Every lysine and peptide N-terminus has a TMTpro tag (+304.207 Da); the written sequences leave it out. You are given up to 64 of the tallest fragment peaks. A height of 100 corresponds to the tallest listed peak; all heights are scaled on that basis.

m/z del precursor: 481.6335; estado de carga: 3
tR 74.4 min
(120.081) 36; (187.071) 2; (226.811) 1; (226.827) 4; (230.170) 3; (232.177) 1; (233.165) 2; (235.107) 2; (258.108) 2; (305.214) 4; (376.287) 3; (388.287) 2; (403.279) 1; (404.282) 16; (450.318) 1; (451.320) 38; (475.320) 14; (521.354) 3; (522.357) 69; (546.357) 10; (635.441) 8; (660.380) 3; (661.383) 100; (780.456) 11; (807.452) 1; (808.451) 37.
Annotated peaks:
* 451.32 = y1
* 522.36 = y2
* 635.44 = y3
* 404.28 = b1
* 475.32 = b2
* 546.36 = b3
* 661.38 = b4
* 808.45 = b5
* 376.29 = a1
* 780.46 = a5
* 187.07 = int(AD)
* 258.11 = int(AAD)
* 120.08 = imm F
* 305.21 = cleaved tag
Candidate peptides:
* VAADFLAK - high, 99%
Modified residues: only the fixed ones
Formula: C55[13C]14H113N11[15N]4O17
Theoretical neutral mass: 1441.8790 Da
Precursor mass error: -0.2 ppm
Observed mass: 1441.879 Da

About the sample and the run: The digestion used trypsin. These spectra were measured on Orbitrap Fusion Lumos.